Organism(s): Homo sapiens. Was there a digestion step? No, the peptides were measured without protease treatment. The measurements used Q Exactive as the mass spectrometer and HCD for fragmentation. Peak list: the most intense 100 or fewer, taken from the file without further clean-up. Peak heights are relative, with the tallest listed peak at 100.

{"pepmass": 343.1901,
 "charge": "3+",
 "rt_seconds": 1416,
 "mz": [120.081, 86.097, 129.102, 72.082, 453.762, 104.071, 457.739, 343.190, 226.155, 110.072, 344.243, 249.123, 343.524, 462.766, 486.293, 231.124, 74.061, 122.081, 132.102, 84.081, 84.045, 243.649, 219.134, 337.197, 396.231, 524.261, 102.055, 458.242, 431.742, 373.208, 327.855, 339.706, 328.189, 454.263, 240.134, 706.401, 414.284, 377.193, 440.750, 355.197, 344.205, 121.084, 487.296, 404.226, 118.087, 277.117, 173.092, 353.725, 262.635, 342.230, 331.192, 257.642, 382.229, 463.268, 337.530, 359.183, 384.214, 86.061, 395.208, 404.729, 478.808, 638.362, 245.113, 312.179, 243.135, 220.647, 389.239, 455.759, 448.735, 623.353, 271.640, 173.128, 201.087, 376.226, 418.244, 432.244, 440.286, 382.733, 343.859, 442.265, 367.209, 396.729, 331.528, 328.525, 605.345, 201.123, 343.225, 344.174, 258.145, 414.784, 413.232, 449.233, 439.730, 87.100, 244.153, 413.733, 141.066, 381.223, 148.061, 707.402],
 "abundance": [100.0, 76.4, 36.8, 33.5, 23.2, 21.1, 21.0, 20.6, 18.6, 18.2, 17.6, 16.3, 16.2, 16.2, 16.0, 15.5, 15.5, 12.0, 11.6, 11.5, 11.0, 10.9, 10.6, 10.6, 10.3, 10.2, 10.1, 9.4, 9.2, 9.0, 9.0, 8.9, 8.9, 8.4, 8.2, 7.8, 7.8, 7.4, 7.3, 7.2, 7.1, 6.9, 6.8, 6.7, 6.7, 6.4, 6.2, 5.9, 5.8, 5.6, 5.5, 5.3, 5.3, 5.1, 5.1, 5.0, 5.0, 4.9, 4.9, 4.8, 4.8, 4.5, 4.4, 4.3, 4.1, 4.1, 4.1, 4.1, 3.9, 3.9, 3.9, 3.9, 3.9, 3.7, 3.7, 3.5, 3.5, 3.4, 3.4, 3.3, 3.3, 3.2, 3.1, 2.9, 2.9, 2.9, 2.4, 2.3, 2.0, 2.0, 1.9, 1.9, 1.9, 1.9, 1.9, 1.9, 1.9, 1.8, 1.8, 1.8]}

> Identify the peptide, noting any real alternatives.
FEKHPKEL
Reliability: 99%

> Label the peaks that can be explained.
immonium E-H2O = 84.045, immonium K-NH3 = 84.081, immonium L/I = 86.097, immonium L/I+i = 87.100, immonium E = 102.055, immonium H = 110.072, immonium F = 120.081, immonium F+i = 121.084, y1 = 132.102, int(PK) = 226.155, int(EK-H2O) = 240.134, y2-H2O = 243.135, y4^2 = 243.649, y4^2+i = 244.153, a2 = 249.123, int(EK) = 258.145, b4-H2O^2 = 262.635, b4^2 = 271.640, b2 = 277.117, y5^2 = 312.179, prec^3 = 343.190, prec^3+i = 343.524, prec^3+2i = 343.859, int(PKE) = 355.197, y6^2 = 376.226, b6^2 = 384.214, y3 = 389.239, y7-H2O^2 = 431.742, y7-H2O^2+i = 432.244, b7-H2O^2 = 439.730, y7^2 = 440.750, b7^2 = 448.735, b7^2+i = 449.233, y4 = 486.293, y4+i = 487.296, b4-H2O = 524.261, y5-H2O = 605.345, y5 = 623.353

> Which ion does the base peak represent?
The peak at m/z 120.081 belongs to immonium F, i.e. the immonium ion of phenylalanine.

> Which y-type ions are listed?
y1, y3, y4, y5, y6 and y7.